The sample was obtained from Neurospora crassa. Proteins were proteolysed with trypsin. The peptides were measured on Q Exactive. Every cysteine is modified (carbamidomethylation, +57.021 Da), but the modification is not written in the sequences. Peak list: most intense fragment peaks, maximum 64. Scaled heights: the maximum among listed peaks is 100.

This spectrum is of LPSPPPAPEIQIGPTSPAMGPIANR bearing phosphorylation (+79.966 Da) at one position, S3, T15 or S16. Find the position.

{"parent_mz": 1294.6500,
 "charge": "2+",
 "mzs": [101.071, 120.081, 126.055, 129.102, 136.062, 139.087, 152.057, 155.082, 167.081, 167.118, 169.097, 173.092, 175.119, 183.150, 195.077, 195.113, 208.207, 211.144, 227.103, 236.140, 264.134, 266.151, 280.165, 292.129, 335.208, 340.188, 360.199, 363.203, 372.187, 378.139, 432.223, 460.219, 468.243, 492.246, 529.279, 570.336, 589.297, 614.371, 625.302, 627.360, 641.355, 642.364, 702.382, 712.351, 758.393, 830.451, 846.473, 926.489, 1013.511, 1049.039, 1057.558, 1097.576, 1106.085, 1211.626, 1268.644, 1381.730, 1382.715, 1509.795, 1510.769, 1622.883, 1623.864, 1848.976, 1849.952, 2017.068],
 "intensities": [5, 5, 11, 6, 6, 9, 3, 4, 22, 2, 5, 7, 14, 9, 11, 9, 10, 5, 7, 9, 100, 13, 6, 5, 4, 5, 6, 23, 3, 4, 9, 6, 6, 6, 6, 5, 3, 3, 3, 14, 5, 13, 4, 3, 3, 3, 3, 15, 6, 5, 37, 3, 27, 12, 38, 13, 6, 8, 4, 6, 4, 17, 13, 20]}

y21++ at 1057.558, y22++ at 1106.085 and y13 at 1268.644: consistent with S3, not with T15. The fragment evidence, y21++ at 1057.558, y22++ at 1106.085 and y13 at 1268.644, agrees with S3 but not with S16. Localized to S3: LPS[Phospho]PPPAPEIQIGPTSPAMGPIANR.

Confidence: 99%
Assigned peaks: Q immonium = 101.071; int GP = 155.082; int PP-CO = 167.118; int PA = 169.097; y1 = 175.119; a2 = 183.150; int PP = 195.113; b2 = 211.144; int PE = 227.103; int PPA = 266.151; b3-H3PO4 = 280.165; int PEI = 340.188; y3 = 360.199; int PPPA = 363.203; b3 = 378.139; int PEIQ = 468.243; int PPAPE = 492.246; y5 = 570.336; int PPPAPE = 589.297; y6 = 627.360; b7-H3PO4 = 642.364; y7 = 758.393; y9 = 926.489; y10 = 1013.511; y21-NH3++ = 1049.039; y21++ = 1057.558; y22-NH3++ = 1097.576; y22++ = 1106.085; y12 = 1211.626; y13 = 1268.644; y14 = 1381.730; y15 = 1509.795; y16 = 1622.883; y18 = 1848.976; y20 = 2017.068